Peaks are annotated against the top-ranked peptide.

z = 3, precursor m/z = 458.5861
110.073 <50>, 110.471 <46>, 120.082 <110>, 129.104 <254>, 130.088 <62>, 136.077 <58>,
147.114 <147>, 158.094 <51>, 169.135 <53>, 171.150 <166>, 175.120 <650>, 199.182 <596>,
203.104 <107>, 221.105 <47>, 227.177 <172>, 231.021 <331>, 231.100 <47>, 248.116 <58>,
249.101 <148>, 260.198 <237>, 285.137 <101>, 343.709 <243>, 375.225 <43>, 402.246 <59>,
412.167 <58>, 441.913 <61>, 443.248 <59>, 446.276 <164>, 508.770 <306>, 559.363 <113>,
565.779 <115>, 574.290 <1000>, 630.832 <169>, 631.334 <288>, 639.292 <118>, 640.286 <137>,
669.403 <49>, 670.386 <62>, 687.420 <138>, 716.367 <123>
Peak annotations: [(158.09, "y1-NH3"), (175.12, "y1"), (199.18, "a2"), (227.18, "b2"), (343.71, "y5++"), (402.25, "y3"), (508.77, "y8++"), (565.78, "y9-NH3++"), (574.29, "y9++"), (630.83, "y10++")]
Ranked matches: {"LLMNSEQRINR": 0.99}
Chemical formula: C56H100N20O18S
Calculated mass: 1372.7245 Da
Mass error: +8.7 ppm
Cleavages seen: 6 of 10
Neutral mass: 1372.736 Da

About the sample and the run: The specimen is from Homo sapiens. Cleaved with trypsin. Fragmentation was done with HCD.